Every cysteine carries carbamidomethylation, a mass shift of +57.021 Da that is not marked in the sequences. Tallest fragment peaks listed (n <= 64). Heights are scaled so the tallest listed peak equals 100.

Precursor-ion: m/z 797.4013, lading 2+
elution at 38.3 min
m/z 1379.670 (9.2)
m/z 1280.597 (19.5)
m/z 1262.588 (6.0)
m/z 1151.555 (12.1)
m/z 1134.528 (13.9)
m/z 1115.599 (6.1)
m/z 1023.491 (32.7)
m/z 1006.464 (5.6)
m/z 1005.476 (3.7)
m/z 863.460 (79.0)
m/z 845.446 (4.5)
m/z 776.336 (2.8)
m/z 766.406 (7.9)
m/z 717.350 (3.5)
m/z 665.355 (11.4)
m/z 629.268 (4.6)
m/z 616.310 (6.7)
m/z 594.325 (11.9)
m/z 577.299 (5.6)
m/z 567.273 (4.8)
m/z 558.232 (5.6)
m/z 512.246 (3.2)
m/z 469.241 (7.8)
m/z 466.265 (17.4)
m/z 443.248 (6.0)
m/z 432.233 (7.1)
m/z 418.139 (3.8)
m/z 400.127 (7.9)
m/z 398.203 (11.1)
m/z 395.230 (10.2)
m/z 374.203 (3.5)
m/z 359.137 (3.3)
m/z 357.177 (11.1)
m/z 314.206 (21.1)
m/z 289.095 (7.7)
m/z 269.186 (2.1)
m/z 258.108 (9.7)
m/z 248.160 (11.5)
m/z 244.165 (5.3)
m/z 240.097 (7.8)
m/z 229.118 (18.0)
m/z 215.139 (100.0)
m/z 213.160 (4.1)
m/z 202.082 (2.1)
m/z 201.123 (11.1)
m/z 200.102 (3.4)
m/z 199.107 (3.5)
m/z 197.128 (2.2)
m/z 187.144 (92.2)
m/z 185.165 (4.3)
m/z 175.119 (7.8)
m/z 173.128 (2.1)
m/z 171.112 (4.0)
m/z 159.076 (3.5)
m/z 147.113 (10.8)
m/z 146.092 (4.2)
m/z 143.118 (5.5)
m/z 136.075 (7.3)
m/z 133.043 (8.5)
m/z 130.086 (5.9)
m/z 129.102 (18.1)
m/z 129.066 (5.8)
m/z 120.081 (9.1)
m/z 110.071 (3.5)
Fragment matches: y(1) +K 147.113; y(2) +T 248.160; y(3) +F 395.230; y(4) +A 466.265; y(5) +Q 594.325; y(6) +A 665.355; y(7) +T 766.406; y(8) +P 863.460; y(8)++ 432.233; y(9) +C 1023.491; y(9)++ 512.246; y(10) +Q 1151.555; y(11) +E 1280.597; y(12) +V 1379.670; b(2) +TL 215.139; b(3) +V 314.206; b(4) +E 443.248; y(1)-H2O 129.102; y(1)-NH3 130.086; y(5)-NH3 577.299; y(8)-H2O 845.446; y(9)-H2O 1005.476; y(9)-NH3 1006.464; y(10)-NH3 1134.528; y(10)-H2O++ 567.273; y(11)-H2O 1262.588; b(2)-H2O 197.128; a(2) 187.144; int PT-CO 171.112; int LV-CO 185.165; int PT 199.107; int AQ 200.102; int VE-CO 201.123; int LV 213.160; int VE 229.118; int EQ-H2O 240.097; int EQ 258.108; int QC 289.095; int VEQ 357.177; int CPT 359.137; int PTAQ 398.203; int EQC-H2O 400.127; int EQC 418.139; int PTAQA 469.241; int PTAQAF 616.310; imm(F) 120.081; imm(C(cam)) 133.043
Leading candidate: TLVEQCPTAQAFTK (99%)
Mods: only the fixed ones; Formula: C69H112N18O23S; Theoretical neutral mass: 1592.7868 Da; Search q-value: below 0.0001; Source protein: Uncharacterized protein (PTTT1_LOCUS14250, A0A8J9S3Q2); Location: 60-73; Organism: Phaeodactylum tricornutum

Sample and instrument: The sample was prepared from Phaeodactylum tricornutum. The sample: material: cells. Digestion protease: trypsin. For these measurements the instrument was Q Exactive Plus.